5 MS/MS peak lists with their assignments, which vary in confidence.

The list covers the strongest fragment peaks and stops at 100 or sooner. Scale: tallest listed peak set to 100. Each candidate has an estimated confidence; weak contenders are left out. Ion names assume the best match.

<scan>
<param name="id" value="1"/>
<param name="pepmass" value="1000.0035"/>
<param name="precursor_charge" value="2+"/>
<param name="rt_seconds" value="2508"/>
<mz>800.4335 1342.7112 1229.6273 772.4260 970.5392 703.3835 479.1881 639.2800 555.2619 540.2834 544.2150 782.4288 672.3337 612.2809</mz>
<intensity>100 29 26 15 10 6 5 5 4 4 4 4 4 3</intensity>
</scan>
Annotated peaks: 703.3835 is y7 | 800.4335 is y8 | 970.5392 is y10 | 1229.6273 is y13 | 1342.7112 is y14 | 544.2150 is b5 | 782.4288 is y8-18 | 540.2834 is PPMLT internal
Peptide: GWDQGILGSDGIPPMLTGGK
Probability correct: 90%

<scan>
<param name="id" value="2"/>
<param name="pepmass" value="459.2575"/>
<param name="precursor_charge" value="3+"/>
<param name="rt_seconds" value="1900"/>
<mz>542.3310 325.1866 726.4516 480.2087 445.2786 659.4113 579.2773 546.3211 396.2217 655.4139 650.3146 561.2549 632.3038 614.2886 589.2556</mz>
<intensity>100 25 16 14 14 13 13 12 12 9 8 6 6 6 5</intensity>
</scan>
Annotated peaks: 445.2786 is y4 | 542.3310 is y5 | 655.4139 is y6 | 726.4516 is y7 | 480.2087 is b4 | 579.2773 is b5 | 650.3146 is b6 | 632.3038 is b6-18 | 325.1866 is PLN internal | 396.2217 is PLNA internal
Peptide: STYQVAALPLNAK
Probability correct: 99%

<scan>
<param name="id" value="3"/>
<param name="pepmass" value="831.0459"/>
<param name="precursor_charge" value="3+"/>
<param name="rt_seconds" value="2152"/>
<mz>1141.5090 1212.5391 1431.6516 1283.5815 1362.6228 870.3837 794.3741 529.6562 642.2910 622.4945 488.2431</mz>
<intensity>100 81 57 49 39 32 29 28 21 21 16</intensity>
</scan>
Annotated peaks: 870.3837 is y6 | 1141.5090 is y9 | 1212.5391 is y10 | 1283.5815 is y11 | 642.2910 is y11^2
Peptide: EGTSNTSVEGVFAAGDVQDHEWR
Probability correct: 60%
Other possibilities: none of these 40%

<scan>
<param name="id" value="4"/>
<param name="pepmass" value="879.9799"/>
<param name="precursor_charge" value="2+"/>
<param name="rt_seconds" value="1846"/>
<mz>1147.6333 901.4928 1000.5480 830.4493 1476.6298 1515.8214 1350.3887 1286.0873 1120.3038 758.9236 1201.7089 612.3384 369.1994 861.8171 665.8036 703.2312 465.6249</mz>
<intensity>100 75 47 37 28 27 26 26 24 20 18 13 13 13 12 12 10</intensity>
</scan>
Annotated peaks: 830.4493 is y9 | 901.4928 is y10 | 1000.5480 is y11 | 1147.6333 is y12 | 1515.8214 is y16 | 612.3384 is b6
Peptide: KDPGTIFVAGATGQAGIR
Probability correct: 90%

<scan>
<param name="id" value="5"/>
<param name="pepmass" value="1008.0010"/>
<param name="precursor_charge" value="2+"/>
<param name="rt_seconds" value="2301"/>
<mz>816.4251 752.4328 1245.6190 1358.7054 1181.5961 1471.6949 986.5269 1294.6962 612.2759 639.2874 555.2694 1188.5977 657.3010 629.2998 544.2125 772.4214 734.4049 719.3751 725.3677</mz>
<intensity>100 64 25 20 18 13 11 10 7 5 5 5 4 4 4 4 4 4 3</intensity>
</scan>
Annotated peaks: 719.3751 is y7 | 816.4251 is y8 | 986.5269 is y10 | 1188.5977 is y12 | 1245.6190 is y13 | 1358.7054 is y14 | 544.2125 is b5 | 657.3010 is b6 | 752.4328 is y8-64 | 1294.6962 is y14-64 | 639.2874 is b6-18
Peptide: GWDQGILGSDGIPPM(+15.99)LTGGK
Probability correct: 90%

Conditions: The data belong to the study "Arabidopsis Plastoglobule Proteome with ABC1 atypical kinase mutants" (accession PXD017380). The sample was obtained from Arabidopsis thaliana. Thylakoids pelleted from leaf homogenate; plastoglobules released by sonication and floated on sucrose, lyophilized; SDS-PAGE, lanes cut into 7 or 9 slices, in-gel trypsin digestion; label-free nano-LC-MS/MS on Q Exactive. The proteins were cleaved with trypsin. Data acquired on Q Exactive.